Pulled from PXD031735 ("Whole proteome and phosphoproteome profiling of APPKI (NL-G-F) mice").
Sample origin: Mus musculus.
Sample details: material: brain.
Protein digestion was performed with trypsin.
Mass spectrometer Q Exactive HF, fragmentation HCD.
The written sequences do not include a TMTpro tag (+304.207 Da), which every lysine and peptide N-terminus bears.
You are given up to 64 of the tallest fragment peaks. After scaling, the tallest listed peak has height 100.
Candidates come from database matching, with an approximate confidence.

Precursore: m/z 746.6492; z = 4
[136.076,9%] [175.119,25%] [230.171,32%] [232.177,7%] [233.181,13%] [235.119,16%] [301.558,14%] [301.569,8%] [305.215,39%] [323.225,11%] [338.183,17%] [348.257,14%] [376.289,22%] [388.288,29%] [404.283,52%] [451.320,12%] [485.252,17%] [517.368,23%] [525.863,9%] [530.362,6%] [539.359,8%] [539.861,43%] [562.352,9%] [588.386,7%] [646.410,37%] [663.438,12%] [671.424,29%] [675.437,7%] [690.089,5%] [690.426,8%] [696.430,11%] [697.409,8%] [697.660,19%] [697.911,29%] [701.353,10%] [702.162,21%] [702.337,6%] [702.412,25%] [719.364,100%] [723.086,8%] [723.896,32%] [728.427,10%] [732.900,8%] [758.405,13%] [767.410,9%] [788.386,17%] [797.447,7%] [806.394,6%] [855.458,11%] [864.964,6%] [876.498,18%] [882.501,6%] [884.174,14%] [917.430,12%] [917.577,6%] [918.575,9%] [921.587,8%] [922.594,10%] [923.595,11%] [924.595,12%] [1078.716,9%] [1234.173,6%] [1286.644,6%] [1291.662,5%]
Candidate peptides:
* VLEKPPS[Phospho]PKES[Phospho]PHFYR (confidence 99%)
Modified residues: phosphorylation on S7 and phosphorylation on S11
Monoisotopic mass: 2982.5591 Da
Bond coverage: 9 of 15
Protein match: Junctophilin-1 (Jph1, Q9ET80)
Residues: 442-457
Organism: Mus musculus
Fragment ions: 719.364 [y5]; 404.283 [b1]; 539.861 [b4^2]; 305.215 [cleaved tag]; 646.410 [b3]; 723.896 [y9-H3PO4^2]; 671.424 [b7-H3PO4^2]; 175.119 [y1]; 517.368 [b2]; 376.289 [a1]; 338.183 [y2]; 788.386 [y6-H3PO4]; 485.252 [y3]; 235.119 [internal PH]; 917.430 [y7-H3PO4]; 1078.716 [b4]; 562.352 [internal EK]; 136.076 [imm Y]; 588.386 [b5^2]; 675.437 [internal LEK]; 702.337 [y5-NH3]; 530.362 [internal KP]